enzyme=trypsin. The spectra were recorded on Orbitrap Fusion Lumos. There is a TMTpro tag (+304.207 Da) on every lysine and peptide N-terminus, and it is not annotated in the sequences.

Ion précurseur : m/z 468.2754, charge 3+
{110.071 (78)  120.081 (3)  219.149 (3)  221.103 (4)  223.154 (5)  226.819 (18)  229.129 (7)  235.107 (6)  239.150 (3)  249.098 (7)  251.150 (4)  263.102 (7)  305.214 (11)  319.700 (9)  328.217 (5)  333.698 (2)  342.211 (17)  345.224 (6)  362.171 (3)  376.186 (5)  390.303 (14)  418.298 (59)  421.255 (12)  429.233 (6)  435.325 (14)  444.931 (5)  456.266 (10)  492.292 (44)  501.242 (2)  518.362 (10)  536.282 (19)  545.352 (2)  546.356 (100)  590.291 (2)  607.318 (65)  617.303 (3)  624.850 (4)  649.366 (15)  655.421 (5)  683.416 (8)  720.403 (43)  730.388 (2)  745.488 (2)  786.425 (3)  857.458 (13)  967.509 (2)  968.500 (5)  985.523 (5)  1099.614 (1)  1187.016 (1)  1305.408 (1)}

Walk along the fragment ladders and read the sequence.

The neutral mass is 1401.804 Da for the 3+ precursor at m/z 468.2754.

y series, read from the C-terminus, beginning at water plus a proton (19.018):
y 345.224: +326.206 = a stretch that the mass alone does not identify
y 492.292: +147.068 = F
y 607.318: +115.026 = D
y 720.403: +113.085 = L/I
y 857.458: +137.055 = H
y 985.523: +128.065 = Q
Step from the final y ion to the whole peptide (MH+): 417.29 = L/I with the terminal +304.21

The b-ion series, read from the N-terminus, with a start of 1.007 (one proton):
b1 418.298: +417.291 = L/I with the terminal +304.21
b2 546.356: +128.058 = Q
b3 683.416: +137.060 = H

Putting the steps together: LQHLDF[326.206 Da]. This is not a full sequence. Leu and Ile weigh the same, so both are written L.

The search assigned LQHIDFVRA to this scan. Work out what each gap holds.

Gap 326.206 -> VRA (326.207)
Peptide mass: 1401.805 Da (calculated).

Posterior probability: 99%
Assignments: 546.356 (b2+) | 110.071 (immonium H) | 607.318 (y5+) | 418.298 (b1+) | 492.292 (y4+) | 720.403 (y6+) | 342.211 (b3++) | 390.303 (a1+) | 857.458 (y7+) | 305.214 (cleaved tag) | 518.362 (a2+) | 456.266 (b5++) | 683.416 (b3+) | 263.102 (int. DF) | 229.129 (y2-NH3+) | 345.224 (y3+) | 429.233 (y7++) | 235.107 (int. DF-CO) | 376.186 (int. IDF) | 223.154 (int. HI-CO) | 985.523 (y8+) | 968.500 (y8-NH3+) | 655.421 (a3+) | 251.150 (int. HI) | 120.081 (immonium F) | 362.171 (int. DFV) | 333.698 (b3-NH3++) | 590.291 (y5-NH3+) | 967.509 (y8-H2O+)